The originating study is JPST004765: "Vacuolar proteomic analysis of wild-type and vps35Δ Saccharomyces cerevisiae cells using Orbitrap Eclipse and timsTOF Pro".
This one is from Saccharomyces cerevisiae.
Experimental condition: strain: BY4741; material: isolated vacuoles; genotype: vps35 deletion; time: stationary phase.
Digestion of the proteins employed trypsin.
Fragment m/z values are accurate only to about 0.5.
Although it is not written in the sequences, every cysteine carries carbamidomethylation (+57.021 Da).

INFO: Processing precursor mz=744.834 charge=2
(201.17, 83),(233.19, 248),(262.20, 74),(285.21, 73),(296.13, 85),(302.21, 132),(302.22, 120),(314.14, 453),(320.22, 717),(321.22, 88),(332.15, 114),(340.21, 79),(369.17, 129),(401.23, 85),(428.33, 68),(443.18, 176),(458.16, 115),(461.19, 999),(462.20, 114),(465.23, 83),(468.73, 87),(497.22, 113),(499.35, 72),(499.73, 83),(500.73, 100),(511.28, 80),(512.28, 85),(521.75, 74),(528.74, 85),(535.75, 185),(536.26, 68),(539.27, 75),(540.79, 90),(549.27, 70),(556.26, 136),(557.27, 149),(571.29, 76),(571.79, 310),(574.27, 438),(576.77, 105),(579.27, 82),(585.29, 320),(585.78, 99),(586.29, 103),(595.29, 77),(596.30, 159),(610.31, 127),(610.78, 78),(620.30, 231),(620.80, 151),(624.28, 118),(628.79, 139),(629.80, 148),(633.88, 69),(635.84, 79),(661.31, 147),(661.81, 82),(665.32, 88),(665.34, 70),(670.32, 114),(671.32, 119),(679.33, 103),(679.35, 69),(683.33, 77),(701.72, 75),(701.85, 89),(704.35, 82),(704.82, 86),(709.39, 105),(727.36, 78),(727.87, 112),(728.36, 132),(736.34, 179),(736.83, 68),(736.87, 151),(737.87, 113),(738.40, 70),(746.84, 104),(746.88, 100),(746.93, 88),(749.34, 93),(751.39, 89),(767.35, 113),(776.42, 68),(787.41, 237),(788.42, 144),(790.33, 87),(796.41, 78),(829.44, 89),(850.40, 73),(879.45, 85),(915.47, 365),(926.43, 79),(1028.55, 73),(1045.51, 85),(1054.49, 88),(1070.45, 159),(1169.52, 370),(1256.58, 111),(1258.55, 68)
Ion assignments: 461.19 b4 | 320.22 y3 | 314.14 b3-H2O or y6 2+ | 574.27 b5 | 1169.52 b10 | 915.47 y8 | 585.29 b10 2+ | 233.19 y2 | 787.41 y7 | 443.18 b4-H2O | 1070.45 b9 | 788.42 y7 isotope | 556.26 b5-H2O | 302.21 y3-H2O | 462.20 b4 isotope | 332.15 b3 | 1256.58 b11 | 401.23 y4-H2O | 579.27 y10 2+ | 1028.55 y9
Putative peptide: DSEEIQCHAVSTL (prob. 0.99)
Molecular formula: C60H97N17O25S; Share of listed intensity explained: 40%; Bond coverage: 7 of 12; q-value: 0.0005; Protein match: Vacuolar protein 8 (VAC8, P39968); Protein positions: 346-358; Measured neutral mass: 1487.653 Da; Termini: one end was not made by the enzyme; Order not fixed by the main ion series: D1-E3, C7-A9, T12-L13